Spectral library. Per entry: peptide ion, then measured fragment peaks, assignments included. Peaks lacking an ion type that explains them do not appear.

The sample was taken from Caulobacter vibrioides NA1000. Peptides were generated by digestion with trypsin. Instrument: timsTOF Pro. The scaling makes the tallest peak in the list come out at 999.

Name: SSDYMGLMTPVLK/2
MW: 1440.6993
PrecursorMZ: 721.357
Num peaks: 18
260.194 170 y2
272.087 262 b3-H2O
290.098 531 b3
425.167 483 a4
435.150 80 b4-H2O
453.160 390 b4
456.316 672 y4
556.208 94 a5
557.363 567 y5
584.201 169 b5
641.228 153 b6
688.405 999 y6
754.312 198 b7
801.488 292 y7
840.497 185 y8-H2O
858.511 927 y8
989.548 903 y9
1152.611 222 y10
Confidence: confident

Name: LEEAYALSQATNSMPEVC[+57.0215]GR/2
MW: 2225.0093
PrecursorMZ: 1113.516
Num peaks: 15
372.171 35 b3
392.166 118 y3
491.236 52 y4
606.270 92 b5
677.315 107 b6
717.331 562 y6
790.399 191 b7
848.385 51 y7
877.426 53 b8
935.405 68 y8
987.471 43 b9-H2O
1005.472 28 b9
1105.006 113 precursor-NH3^2
1436.630 25 y13
2226.016 999 precursor
Confidence: confident